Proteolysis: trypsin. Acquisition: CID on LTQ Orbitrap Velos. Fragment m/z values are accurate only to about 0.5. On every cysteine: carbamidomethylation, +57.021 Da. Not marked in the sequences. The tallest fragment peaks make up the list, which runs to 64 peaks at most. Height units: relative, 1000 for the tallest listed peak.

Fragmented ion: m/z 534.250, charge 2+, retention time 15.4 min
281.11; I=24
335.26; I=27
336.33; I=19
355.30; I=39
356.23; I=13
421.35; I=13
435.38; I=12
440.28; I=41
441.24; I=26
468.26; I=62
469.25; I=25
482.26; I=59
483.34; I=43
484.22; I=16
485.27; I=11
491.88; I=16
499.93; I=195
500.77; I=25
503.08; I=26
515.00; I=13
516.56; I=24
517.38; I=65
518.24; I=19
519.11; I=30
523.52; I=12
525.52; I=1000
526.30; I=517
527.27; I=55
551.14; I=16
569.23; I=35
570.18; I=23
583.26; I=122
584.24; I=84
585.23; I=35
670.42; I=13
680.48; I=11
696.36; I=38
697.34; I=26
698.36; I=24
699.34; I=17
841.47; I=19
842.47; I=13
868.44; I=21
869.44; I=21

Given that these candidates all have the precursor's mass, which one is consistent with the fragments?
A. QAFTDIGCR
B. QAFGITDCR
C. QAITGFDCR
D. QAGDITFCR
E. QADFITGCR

It is D, QAGDITFCR.

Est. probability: 0.99
Assignments: 525.52 = p-18^2+ | 583.26 = y4 | 468.26 = b5-17 | 482.26 = y3 | 696.36 = y5 | 569.23 = b6-17 | 335.26 = y2 | 469.25 = b5-17 isotope | 868.44 = y7